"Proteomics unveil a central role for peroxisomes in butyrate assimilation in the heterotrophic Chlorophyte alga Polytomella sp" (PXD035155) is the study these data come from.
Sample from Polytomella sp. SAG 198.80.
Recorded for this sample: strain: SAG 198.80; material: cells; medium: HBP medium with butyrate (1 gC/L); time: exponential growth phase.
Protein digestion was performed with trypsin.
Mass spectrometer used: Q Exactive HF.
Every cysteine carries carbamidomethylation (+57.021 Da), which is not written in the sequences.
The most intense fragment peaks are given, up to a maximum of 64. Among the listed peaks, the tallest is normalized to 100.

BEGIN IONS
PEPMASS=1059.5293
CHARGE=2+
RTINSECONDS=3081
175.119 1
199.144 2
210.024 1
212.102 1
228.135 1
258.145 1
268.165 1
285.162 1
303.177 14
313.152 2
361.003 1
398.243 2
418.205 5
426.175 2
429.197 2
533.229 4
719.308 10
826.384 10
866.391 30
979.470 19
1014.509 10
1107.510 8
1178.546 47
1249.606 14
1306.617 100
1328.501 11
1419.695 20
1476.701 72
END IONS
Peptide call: VVMGPGTGLGAAQLFWDDQR
Posterior probability: 0.99
Could also be: none
Modifications: none | Formula: C94H144N26O28S | Backbone bonds with an ion: 14 of 19 | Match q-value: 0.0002 | Neutral mass: 2117.044 Da | Order not shown by the fragments: M3-T7
Identified fragments:
mz,ion
175.12,y1
199.14,b2
212.10,internal GPG
228.14,internal GLG
303.18,y2
313.15,internal GPGT
418.21,y3
533.23,y4
719.31,y5
866.39,y6
979.47,y7
1107.51,y8
1178.55,y9
1249.61,y10
1306.62,y11
1419.70,y12
1476.70,y13